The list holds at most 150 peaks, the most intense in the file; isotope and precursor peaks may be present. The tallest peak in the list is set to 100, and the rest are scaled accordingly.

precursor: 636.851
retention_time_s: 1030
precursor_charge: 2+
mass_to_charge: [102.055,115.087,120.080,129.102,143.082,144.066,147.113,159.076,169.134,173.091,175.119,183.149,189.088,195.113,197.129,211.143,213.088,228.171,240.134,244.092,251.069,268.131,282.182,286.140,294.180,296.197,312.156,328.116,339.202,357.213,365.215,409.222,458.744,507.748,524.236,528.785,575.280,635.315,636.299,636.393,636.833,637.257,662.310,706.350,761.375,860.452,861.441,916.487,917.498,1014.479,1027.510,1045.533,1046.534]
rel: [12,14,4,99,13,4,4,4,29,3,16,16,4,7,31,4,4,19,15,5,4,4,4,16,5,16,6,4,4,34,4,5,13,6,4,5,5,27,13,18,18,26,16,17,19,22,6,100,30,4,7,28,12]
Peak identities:
mz,ion
175.12,y1 +R
409.22,y3 +YA
706.35,y6 +APE
916.49,y8 +PI
458.74,y8++
1045.53,y9 +E
228.17,b2 +VK
357.21,b3 +E
1027.51,y9-H2O
211.14,b2-NH3
339.20,b3-H2O
282.18,int(PIA)
102.06,Imm-E
917.50,y8 iso1
1046.53,y9 iso1
Call: VKEPIAPEYAR (prob. 99%)
PTMs: none; Monoisotopic mass: 1271.6874 Da; Bond coverage: 5 of 10; From protein: Alanine dehydrogenase (ald, Q1D4V2); Position in protein: 74-84; Organism: Myxococcus xanthus; Observed mass: 1271.687 Da; Stretches of unproven order: V1-K2, P4-I5, A6-E8, Y9-A10
Probably mixed in: DTPVVVSGGANEK [z=2] - y1 147.11, y6 575.28, y7 662.31, y8 761.38, y9 860.45

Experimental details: The specimen is from Myxococcus xanthus DK 1622. Experimental condition: strain: DK1622 derivative. Peptides were generated by digestion with trypsin. Recorded on Q Exactive.